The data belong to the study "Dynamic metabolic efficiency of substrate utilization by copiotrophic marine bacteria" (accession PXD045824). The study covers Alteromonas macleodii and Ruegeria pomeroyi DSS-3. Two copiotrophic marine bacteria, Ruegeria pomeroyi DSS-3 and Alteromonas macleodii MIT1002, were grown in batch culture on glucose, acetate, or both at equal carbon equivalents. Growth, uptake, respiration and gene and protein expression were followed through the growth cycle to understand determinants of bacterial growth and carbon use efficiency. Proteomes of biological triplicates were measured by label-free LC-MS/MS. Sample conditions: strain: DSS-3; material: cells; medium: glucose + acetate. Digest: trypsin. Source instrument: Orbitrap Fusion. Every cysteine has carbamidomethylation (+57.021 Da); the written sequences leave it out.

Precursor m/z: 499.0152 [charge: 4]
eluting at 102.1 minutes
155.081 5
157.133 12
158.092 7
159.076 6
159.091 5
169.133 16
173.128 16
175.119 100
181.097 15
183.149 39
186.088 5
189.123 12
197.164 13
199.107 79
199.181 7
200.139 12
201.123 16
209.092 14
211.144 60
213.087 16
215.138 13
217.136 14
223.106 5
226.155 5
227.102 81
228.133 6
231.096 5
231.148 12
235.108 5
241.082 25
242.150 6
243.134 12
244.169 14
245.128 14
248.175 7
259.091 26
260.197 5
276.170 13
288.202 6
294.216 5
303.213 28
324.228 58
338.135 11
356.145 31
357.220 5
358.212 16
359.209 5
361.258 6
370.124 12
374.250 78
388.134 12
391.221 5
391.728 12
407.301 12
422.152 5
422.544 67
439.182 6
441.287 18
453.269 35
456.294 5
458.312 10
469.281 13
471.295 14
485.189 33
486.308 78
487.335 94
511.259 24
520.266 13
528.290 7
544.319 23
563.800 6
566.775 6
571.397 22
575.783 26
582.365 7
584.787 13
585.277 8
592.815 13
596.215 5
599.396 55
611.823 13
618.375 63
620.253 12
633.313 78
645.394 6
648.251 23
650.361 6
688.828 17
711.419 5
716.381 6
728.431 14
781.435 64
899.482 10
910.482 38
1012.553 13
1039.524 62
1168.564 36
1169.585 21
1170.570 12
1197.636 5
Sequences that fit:
#1 KFPLLEPEEEYMLAKR (prob. 0.99)
Calculated mass: 1992.0390 Da | Precursor mass error: -3.7 ppm | Matched intensity: 79% | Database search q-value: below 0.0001 | Protein match: RNA polymerase sigma factor RpoH (rpoH-2, Q5LTK5) | Residues: 25-40
Annotation:
175.119	y_1+
487.335	y_4+
227.102	EP internal
199.107	EP-CO internal
486.308	b_4+
374.250	y_3+
633.313	y_10++
422.544	y_10+++
781.435	y_6+
618.375	y_5+
1039.524	y_8+
211.144	PL internal
324.228	PLL internal
599.396	b_5+
183.149	PL-CO internal
910.482	y_7+
1168.564	y_9+
453.269	PLLE internal
485.189	EPEE internal
356.145	EPE internal
303.213	y_2+
259.091	EE internal
575.783	y_9-H2O++
241.082	EE-H2O internal
511.259	y_8-H2O++
648.251	PEEEY internal
571.397	a_5+
688.828	y_11-H2O++
358.212	FPL internal
245.128	FP internal
728.431	b_6+
209.092	EP-H2O internal
244.169	y_4++
217.136	FP-CO internal
471.295	FPLL internal
469.281	b_4-NH3+
520.266	y_8++
276.170	b_2+
584.787	y_9++
215.138	LE-CO internal
370.124	EEE-H2O internal
243.134	LE internal
200.139	AK internal
388.134	EEE internal
338.135	EPE-H2O internal
458.312	a_4+
158.092	y_1-NH3+
582.365	b_5-NH3+
248.175	a_2+
357.220	y_3-NH3+
422.152	EEY internal
231.096	EE-CO internal
391.221	y_6++